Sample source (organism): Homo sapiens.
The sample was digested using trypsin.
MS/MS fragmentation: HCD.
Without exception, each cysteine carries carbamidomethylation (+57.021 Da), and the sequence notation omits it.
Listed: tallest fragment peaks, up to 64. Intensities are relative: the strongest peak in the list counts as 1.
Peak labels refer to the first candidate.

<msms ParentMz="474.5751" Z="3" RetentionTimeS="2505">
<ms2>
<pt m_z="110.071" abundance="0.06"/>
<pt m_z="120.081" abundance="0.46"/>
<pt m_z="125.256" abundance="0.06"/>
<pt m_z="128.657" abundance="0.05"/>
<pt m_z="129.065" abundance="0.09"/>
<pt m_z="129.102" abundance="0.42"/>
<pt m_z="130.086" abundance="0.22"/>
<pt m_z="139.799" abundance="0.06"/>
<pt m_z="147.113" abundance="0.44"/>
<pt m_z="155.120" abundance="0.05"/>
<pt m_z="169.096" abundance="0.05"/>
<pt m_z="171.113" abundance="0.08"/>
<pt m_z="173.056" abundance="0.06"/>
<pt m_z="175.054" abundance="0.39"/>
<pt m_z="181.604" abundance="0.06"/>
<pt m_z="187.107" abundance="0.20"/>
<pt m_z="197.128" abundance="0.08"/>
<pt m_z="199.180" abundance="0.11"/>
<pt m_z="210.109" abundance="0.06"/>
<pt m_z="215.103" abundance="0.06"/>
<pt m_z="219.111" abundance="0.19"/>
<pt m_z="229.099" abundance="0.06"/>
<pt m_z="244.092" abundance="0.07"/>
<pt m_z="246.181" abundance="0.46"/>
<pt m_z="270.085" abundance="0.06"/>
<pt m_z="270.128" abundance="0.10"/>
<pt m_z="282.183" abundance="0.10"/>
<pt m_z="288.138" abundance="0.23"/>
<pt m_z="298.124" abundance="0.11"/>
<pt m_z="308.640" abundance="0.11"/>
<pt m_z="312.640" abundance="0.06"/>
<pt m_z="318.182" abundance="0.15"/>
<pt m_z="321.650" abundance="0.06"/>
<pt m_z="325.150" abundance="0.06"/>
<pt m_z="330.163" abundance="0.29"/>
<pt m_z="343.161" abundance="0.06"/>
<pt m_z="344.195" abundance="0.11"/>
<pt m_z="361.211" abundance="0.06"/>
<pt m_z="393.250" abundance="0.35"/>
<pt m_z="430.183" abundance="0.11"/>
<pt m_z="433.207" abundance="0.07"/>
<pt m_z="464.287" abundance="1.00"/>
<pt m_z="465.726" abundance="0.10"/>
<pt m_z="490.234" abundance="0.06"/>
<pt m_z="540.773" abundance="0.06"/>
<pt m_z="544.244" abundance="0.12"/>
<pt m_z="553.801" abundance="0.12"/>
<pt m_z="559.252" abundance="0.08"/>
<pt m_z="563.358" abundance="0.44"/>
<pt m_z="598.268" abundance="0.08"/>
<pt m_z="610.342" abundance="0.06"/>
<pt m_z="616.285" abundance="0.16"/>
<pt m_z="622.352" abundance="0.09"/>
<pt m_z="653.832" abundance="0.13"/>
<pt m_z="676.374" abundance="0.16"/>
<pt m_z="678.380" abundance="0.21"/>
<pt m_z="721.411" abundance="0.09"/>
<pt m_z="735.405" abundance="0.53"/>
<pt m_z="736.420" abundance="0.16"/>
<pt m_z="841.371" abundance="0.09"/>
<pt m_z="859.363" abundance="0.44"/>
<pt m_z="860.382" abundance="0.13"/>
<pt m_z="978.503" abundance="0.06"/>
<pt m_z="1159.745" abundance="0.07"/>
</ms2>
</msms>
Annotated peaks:
| m/z | ion |
|---|---|
| 464.29 | y4 |
| 735.41 | y7 |
| 120.08 | F immonium |
| 246.18 | y2 |
| 563.36 | y5 |
| 147.11 | y1 |
| 859.36 | b8 |
| 129.10 | y1-H2O |
| 175.05 | a1 |
| 393.25 | y3 |
| 288.14 | a2 |
| 130.09 | y1-NH3 |
| 678.38 | y6 |
| 187.11 | internal-DV-CO |
| 219.11 | internal-AF |
| 616.29 | b5 |
| 318.18 | internal-VAF |
| 553.80 | y11++ |
| 298.12 | b2-H2O |
| 308.64 | b5++ |
| 430.18 | b8++ |
| 282.18 | y5++ |
| 129.07 | internal-GA |
| 598.27 | b5-H2O |
| 559.25 | b4 |
| 171.11 | internal-VA |
| 197.13 | y3++ |
| 244.09 | internal-DGA |
| 433.21 | internal-DVAF |
| 978.50 | y10 |
| 173.06 | internal-DG |
| 343.16 | internal-AGDV |
| 215.10 | internal-DV |
| 610.34 | y12++ |
What it could be: {"(ac)-CLKDGAGDVAFVK": "secure, 99%"}
Modified residues: acetylation on the N-terminus; Molecular formula: C62H100N16O20S; Theoretical neutral mass: 1420.7021 Da; Intensity explained: 74%; Bonds covered: 12 of 12; Protein: Serotransferrin (TF, P02787)